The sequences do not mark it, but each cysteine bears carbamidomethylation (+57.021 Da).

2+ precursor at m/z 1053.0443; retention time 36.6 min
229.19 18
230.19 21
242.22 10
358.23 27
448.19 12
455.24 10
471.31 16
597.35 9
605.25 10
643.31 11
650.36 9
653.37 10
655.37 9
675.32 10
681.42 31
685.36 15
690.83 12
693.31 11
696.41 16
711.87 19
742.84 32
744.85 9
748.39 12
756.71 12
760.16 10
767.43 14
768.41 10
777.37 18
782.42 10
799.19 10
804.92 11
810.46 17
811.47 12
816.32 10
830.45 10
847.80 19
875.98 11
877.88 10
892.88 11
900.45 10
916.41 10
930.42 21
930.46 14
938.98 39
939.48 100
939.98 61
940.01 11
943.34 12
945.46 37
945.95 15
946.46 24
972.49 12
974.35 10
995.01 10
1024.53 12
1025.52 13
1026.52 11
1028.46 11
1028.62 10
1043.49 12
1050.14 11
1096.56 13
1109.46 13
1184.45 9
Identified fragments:
m/z 229.19: y(2) +PL
m/z 358.23: y(3) +E
m/z 471.31: y(4) +I
m/z 681.42: y(6) +PL
m/z 810.46: y(7) +E
m/z 939.48: y(8) +E
m/z 242.22: b(2) +LK
m/z 597.35: b(5) +PEE
m/z 696.41: b(6) +V
m/z 767.43: b(7) +A
m/z 1024.53: b(9) +QE
m/z 938.98: b(17)(2+)
Putative peptide: LKPEEVAQEAAEEPLIEPL (prob. 0.90)
Chemical formula: C94H153N21O33
Calculated monoisotopic mass: 2104.0940 Da
Error: -9.5 ppm
Explained intensity: 30%
Bonds covered: 11 of 18
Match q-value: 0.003
Protein match: Beta-synuclein (SNCB, Q16143)
Location: 93-111
Organism: Homo sapiens
Order taken from the database: L1-K2, P3-E5, Q8-E9, P14-L15, P18-L19

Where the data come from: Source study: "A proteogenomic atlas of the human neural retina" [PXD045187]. Sample organism: Homo sapiens. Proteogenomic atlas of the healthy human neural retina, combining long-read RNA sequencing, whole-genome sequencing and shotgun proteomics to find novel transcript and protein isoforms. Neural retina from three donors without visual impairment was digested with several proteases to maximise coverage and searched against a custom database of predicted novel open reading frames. Experimental condition: material: neural retina; clinical group: healthy (no visual impairment). Protease for the digest: chymotrypsin. Spectra were acquired on timsTOF Pro 2. Low-resolution MS/MS; allow 0.5 m/z on fragment masses.